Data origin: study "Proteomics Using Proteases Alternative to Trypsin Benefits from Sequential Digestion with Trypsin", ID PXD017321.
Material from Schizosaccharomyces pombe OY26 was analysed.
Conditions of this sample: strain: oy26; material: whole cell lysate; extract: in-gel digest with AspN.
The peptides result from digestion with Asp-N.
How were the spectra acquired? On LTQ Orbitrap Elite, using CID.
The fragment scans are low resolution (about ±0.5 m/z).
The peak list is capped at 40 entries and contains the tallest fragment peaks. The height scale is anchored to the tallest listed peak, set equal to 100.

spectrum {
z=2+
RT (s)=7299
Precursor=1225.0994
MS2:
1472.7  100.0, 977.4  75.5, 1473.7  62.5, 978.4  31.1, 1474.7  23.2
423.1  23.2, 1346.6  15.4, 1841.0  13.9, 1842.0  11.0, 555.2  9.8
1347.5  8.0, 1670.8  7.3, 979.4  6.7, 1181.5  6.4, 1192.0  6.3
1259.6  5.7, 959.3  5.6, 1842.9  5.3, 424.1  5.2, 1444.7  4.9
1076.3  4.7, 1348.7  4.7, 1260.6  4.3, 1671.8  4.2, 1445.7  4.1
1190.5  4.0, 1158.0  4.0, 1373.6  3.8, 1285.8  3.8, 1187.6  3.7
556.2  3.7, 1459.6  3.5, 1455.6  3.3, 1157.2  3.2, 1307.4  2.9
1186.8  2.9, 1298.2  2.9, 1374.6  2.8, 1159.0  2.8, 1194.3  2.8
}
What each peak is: y3 +PC(cam)F = 423.1, y9 = 977.4, y10 +V = 1076.3, y11 +N = 1190.5, y12 +R = 1346.6, y13 +I = 1459.6, b12 = 1259.6, b13 +N = 1373.6, b14 +V = 1472.7, b16 +PT = 1670.8, b18 +GL = 1841.0, y9-H2O = 959.3, b14-NH3 = 1455.6, a14 = 1444.7, y3 isotope = 424.1, y9 isotope = 978.4, b12 isotope = 1260.6, y12 isotope = 1347.5, b13 isotope = 1374.6, b14 isotope = 1473.7, b16 isotope = 1671.8, b18 isotope = 1842.0
Interpretation: DSIGGTVTC(cam)VIRNVPTGLGEPC(cam)F
Estimated confidence: 0.90
Other contenders: none close
Modified residues: carbamidomethylation on C9 and carbamidomethylation on C22
Elemental formula: C104H169N29O35S2
Matched intensity: 80%
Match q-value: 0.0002
From protein: Chorismate synthase (SPCC1223.14, O74413)
Stretches of unproven order: D1-V10, P15-T16, G17-L18, G19-E20, P21-F23